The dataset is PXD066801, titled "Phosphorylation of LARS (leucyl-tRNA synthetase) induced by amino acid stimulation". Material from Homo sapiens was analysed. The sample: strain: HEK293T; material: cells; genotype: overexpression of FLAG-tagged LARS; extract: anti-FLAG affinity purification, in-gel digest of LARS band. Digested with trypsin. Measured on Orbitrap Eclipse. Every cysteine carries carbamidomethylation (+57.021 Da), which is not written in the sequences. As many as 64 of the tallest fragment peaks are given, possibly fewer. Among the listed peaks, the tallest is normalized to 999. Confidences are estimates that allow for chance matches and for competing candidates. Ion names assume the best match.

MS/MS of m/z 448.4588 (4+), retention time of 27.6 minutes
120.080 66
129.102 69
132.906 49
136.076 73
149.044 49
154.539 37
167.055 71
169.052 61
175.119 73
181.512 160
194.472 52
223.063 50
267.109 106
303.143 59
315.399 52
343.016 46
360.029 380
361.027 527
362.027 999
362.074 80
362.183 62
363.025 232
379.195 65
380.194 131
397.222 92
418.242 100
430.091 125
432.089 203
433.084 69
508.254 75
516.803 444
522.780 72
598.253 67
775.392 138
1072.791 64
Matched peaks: 175.119 = y1 +R, 418.242 = y3 +KD, 775.392 = y6 +EEV, 267.109 = b2 +HE, 380.194 = b3 +L, 508.254 = b4 +Q, 379.195 = y6-H2O^2, 598.253 = y9-NH3^2, 362.183 = b3-H2O, 136.076 = immonium Y
Assignment: HELQANCYEEVKDR
Posterior probability: 0.90
Next best: none
PTMs: only the fixed ones
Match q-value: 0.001
Source protein: Cofilin-1 (CFL1, P23528)
Position in protein: 133-146
Taxon: Homo sapiens
Measured neutral mass: 1789.806 Da
Order not shown by the fragments: H1-E2, A5-Y8, E9-V11, K12-D13